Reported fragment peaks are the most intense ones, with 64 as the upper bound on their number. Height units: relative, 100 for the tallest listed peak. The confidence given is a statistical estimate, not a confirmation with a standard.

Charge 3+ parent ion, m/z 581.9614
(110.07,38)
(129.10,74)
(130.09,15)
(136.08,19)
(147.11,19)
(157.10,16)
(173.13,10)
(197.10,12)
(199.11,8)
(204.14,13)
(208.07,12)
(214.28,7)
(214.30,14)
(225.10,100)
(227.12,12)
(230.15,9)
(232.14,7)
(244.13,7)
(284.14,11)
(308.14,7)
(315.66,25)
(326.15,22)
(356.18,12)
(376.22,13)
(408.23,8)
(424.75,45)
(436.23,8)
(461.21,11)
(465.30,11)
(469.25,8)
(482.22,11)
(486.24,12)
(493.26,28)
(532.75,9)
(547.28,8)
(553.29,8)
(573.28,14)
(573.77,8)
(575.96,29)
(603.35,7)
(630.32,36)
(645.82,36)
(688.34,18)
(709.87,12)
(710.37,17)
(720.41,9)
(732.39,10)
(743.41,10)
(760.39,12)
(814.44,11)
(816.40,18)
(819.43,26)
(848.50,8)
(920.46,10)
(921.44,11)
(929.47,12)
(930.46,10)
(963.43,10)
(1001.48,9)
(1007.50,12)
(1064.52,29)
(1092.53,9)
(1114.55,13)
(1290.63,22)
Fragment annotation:
225.10  b2
129.10  y1-H2O
110.07  imm. H
645.82  y12^2
630.32  y6
575.96  precursor-H2O^3
493.26  y5
315.66  y6^2
1290.63  y12
326.15  b3
147.11  y1
136.08  imm. Y
710.37  y13^2 isotope
130.09  y1-NH3
1114.55  b10
204.14  y2
197.10  a2
929.47  y9
709.87  y13^2
760.39  y14^2
814.44  y8
743.41  y7
230.15  int. TK
1001.48  b9
1092.53  y10
199.11  int. PT
436.23  b4-H2O
308.14  b3-H2O
Possible identities: {"SHTKPTYDALHSTTGK": "99%"}
Mods: none
Monoisotopic mass: 1742.8588 Da
Precursor mass error: +2.1 ppm
Explained intensity: 58%
Protein's organism: Danio rerio
Stretches of unproven order: S1-H2, P5-T6, S12-T14

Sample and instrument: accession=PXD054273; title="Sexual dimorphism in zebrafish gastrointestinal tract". The sample under study is from Danio rerio. Digest: trypsin. Run on Q Exactive HF, fragmented with HCD.